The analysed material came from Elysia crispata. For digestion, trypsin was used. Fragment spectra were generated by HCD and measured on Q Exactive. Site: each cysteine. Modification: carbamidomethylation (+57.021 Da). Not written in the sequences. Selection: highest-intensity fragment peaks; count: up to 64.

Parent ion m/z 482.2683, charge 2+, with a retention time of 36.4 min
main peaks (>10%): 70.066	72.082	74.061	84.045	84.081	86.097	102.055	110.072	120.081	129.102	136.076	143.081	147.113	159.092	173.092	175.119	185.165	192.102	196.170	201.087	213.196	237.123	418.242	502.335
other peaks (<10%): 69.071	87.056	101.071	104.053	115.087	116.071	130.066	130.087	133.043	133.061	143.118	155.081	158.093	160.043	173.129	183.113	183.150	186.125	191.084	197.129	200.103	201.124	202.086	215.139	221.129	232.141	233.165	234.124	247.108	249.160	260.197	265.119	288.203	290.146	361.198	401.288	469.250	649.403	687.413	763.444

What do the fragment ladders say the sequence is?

At charge 2+, a precursor m/z of 482.2683 gives a neutral mass of 962.522 Da.

For the y series, read from the C-terminus and start from water plus a proton (19.018):
y1 175.119: +156.101 = R
y2 288.203: +113.084 = L/I
y3 401.288: +113.085 = L/I
y4 502.335: +101.047 = T
y5 649.403: +147.068 = F
y6 763.444: +114.041 = N
MH+ - last y ion: 200.09 = a gap that may be A + E (this step gives no order)

These singly charged ions give only part of the sequence: [gap 200.09]NFTLLR. L stands for leucine or isoleucine, which have the same mass.

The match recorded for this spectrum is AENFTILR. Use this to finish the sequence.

200.09 = AE (calculated 200.080)
Total: 962.519 Da calculated, 962.522 Da from the precursor.

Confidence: almost certain, 99%
Fragment assignments: [(74.06, "imm. T"), (84.05, "imm. E-H2O"), (86.10, "imm. L/I"), (87.06, "imm. N"), (102.06, "imm. E"), (120.08, "imm. F"), (158.09, "y1-NH3"), (173.09, "a2"), (175.12, "y1"), (201.09, "b2"), (288.20, "y2"), (401.29, "y3"), (502.34, "y4"), (649.40, "y5"), (763.44, "y6")]